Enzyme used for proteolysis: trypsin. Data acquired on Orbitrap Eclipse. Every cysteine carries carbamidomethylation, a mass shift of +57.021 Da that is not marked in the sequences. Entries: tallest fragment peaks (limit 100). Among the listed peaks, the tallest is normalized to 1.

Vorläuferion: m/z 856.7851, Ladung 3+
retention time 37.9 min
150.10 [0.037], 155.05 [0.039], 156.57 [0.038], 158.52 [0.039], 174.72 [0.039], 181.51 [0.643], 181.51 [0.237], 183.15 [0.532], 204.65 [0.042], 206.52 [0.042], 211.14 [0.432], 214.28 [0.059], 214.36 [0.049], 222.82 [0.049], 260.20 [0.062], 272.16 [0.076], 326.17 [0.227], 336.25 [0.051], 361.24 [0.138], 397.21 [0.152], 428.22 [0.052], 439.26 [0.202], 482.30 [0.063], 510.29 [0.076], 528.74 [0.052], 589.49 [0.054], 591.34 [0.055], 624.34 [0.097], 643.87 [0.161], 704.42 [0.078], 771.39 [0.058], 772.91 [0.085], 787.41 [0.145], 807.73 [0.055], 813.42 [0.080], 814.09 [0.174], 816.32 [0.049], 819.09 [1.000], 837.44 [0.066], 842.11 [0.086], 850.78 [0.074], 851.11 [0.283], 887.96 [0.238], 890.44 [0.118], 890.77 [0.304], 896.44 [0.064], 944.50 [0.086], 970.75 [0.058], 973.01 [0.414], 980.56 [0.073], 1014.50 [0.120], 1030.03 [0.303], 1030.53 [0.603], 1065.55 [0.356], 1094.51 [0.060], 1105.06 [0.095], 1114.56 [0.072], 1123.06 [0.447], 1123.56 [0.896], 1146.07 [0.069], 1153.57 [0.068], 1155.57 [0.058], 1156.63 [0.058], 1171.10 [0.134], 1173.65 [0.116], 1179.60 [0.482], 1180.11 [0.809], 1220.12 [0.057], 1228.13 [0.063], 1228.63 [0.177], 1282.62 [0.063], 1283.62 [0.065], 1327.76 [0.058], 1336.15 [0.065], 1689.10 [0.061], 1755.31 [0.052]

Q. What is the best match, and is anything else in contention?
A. LPLDANGLTEEELPTRDITETLK - 0.99

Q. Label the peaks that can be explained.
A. a2 183.15, b2 211.14, y2 260.20, GLT internal 272.16, PLD internal 326.17, y3 361.24, PLDA internal 397.21, b4 439.26, a5 482.30, b5 510.29, y5 591.34, b6 624.34, y11^2 643.87, y6 704.42, y13^2 772.91, y22^3 819.09, y14^2 837.44, parent-H2O^3 850.78, parent-NH3^3 851.11, y15^2 887.96, y16^2 944.50, y17^2 973.01, y18^2 1030.03, y18^2 13C 1030.53, y19^2 1065.55, y20-NH3^2 1114.56, y20^2 1123.06, y20^2 13C 1123.56, b21-H2O^2 1146.07, b11 1153.57, y10-NH3 1156.63, y21-NH3^2 1171.10, y10 1173.65, y21^2 1179.60, y21^2 13C 1180.11, y22^2 1228.13, y22^2 13C 1228.63, b12 1282.62, b12 13C 1283.62